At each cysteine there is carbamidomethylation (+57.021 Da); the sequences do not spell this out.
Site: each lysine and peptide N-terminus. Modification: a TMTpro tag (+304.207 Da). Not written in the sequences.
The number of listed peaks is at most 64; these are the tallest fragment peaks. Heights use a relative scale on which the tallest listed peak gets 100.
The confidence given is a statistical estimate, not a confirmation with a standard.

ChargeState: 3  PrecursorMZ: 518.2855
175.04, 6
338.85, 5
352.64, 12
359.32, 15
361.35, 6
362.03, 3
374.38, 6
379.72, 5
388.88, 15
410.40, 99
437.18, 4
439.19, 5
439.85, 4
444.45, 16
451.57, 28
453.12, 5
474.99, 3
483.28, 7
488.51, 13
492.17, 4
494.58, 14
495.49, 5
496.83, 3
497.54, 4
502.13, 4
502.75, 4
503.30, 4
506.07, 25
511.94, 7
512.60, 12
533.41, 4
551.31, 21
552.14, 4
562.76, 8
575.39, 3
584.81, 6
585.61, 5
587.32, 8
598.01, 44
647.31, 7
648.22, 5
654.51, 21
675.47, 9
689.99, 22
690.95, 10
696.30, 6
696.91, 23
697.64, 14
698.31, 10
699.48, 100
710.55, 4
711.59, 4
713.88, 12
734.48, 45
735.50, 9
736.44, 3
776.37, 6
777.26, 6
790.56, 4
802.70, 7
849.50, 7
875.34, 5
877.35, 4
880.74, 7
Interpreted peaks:
ion	m/z
y_1 +R	175.04
y_3 +IA	359.32
y_4 +E	488.51
y_5 +V	587.32
y_6 +F	734.48
y_7 +D	849.50
b_2 +RN	575.39
b_3²⁺ +E	352.64
b_4²⁺ +D	410.40
b_6²⁺ +FV	533.41
b_7²⁺ +E	598.01
b_8²⁺ +I	654.51
b_9²⁺ +A	689.99
precursor-H2O³⁺	512.60
y_6 M+1	735.50
ID: RNEDFVEIAR
Reliability: near certain
Modifications: only the fixed ones
Elemental formula: C61[13C]7H110N18[15N]2O21
Calculated monoisotopic mass: 1551.8330 Da
Precursor error: +1.1 ppm
Source protein: Synaptojanin-1 (Synj1, Q8CHC4)
Protein positions: 700-709
Measured neutral mass: 1551.835 Da
Termini: one end was not made by the enzyme
Residues the ladder does not order: R1-N2

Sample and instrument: Sample source (organism): Mus musculus. Conditions of this sample: material: retina; mixed conditions: nine mouse strains at 4, 12 and 18 months, both sexes, plus pooled carrier channel. Enzyme used for proteolysis: trypsin. Spectra were acquired by CID fragmentation; the instrument was Orbitrap Eclipse. Expect fragment mass errors of up to 0.5 m/z.